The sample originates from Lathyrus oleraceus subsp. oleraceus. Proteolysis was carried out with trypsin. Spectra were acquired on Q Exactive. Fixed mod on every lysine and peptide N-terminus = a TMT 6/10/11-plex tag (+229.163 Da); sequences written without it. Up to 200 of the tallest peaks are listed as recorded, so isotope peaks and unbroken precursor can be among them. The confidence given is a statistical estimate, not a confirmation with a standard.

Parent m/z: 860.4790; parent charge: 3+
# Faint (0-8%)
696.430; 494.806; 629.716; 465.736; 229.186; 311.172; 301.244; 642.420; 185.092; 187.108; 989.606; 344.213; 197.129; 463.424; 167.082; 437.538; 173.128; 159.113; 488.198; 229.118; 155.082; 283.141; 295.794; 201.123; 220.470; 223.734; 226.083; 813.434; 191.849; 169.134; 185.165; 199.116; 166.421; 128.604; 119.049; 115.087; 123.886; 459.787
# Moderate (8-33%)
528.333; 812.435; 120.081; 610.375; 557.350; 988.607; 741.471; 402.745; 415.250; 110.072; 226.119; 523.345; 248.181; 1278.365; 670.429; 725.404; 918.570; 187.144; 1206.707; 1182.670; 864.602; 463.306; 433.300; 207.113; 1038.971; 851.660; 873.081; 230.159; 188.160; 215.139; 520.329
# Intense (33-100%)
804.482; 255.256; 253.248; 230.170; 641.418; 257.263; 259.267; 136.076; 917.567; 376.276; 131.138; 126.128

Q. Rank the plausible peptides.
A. NALLYLAYTSVESLSDSFK, 90%

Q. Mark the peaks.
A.
b(5) 804.482
intact tag 230.170
b(4) 641.418
imm. Y 136.076
b(6) 917.567
y(1) 376.276
reporter 131.138
reporter 126.128
b(3) 528.333
y(5) 812.435
imm. F 120.081
y(3) 610.375
b(7) 988.607
b(2) 415.250
y(2) 523.345
y(4) 725.404
b(6) iso1 918.570
b(4) iso1 642.420
b(7) iso1 989.606
b(1) 344.213
y(5) iso1 813.434

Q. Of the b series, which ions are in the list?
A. b1, b2, b3, b4, b5, b6 and b7.